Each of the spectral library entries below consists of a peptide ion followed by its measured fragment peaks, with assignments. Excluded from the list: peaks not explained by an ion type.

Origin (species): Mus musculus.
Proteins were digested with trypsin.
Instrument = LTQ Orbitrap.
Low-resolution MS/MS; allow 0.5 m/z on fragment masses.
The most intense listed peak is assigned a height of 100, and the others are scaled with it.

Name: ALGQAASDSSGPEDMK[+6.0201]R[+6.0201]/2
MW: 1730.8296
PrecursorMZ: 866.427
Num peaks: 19
512.08 15 b6
561.35 8 y4
646.23 10 y12^2
714.35 11 b8
736.90 18 y14-H2O^2
774.18 15 y15^2
787.24 33 y6
844.24 17 y7
857.43 24 p-H2O^2
931.37 10 y8
1018.42 100 y9
1133.61 17 y10
1171.52 11 b13
1220.35 82 y11
1221.41 27 y11 M+1
1273.54 17 y12-H2O
1291.45 47 y12
1362.62 15 y13
1551.60 11 b16
Estimated confidence: 99%

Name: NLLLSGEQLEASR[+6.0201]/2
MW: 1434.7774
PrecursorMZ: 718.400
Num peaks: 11
341.14 29 b3
580.27 20 b6-H2O
581.38 27 y5
604.74 29 y11^2
661.26 23 y12^2
895.42 52 y8
964.48 41 y9-H2O
982.35 100 y9
1095.49 73 y10
1208.44 20 y11
1255.36 20 b12
Estimated confidence: 99%

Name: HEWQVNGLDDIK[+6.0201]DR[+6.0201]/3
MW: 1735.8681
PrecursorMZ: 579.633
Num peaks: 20
249.12 20 b2-H2O
267.13 39 b2
272.33 15 y4^2
329.76 9 y5^2
426.11 18 b7^2
430.34 22 y3
529.37 20 y9^2
543.36 14 y4
643.34 10 y11^2
658.37 21 y5
680.17 24 b5
726.92 31 y12-H2O^2
735.71 100 y12^2
773.40 51 y6
779.27 49 b13^2
800.68 60 y13^2
851.20 11 b7
1057.61 15 y9
1058.52 12 y9 M+1
1156.42 19 y10
Estimated confidence: 99%

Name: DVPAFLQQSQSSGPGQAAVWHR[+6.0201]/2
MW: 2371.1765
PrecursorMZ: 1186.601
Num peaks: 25
504.26 17 y3
603.36 8 y4
674.25 10 y5
745.37 8 y6
899.27 4 b8
921.90 7 y17^2
995.30 6 y18^2
1027.49 17 y9
1079.62 100 y20^2
1084.35 23 y10
1085.51 5 y10 M+1
1114.42 9 b10
1120.14 13 y21-H2O^2
1128.84 34 y21^2
1171.66 13 y11
1172.50 5 y11 M+1
1258.57 15 y12
1259.76 4 y12 M+1
1386.60 4 y13
1473.55 17 y14
1474.66 8 y14 M+1
1601.71 9 y15
1602.78 5 y15 M+1
1729.68 6 y16
1868.60 7 b19
Estimated confidence: 99%